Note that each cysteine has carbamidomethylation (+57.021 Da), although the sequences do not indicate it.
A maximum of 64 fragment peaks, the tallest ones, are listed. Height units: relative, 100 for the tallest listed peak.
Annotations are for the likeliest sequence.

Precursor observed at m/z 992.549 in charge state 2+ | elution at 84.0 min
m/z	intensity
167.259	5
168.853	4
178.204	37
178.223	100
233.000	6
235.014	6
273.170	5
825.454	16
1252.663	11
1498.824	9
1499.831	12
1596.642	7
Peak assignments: 825.454 -> y7 | 1498.824 -> y13 | 1499.831 -> y13 M+1
Top candidate: SK[GG]GVFVQSVLPYFVATK
ID confidence: about even, 60%
Competing matches: other - about even, 40%

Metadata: The sample comes from Homo sapiens. Sample details: strain: HEK293T; material: cells; genotype: mysterin RING finger mutant (H4014N) overexpression; extract: K-ε-GG ubiquitin remnant peptide enrichment. Protease: trypsin. Fragment spectra were generated by HCD and measured on Orbitrap Fusion Lumos.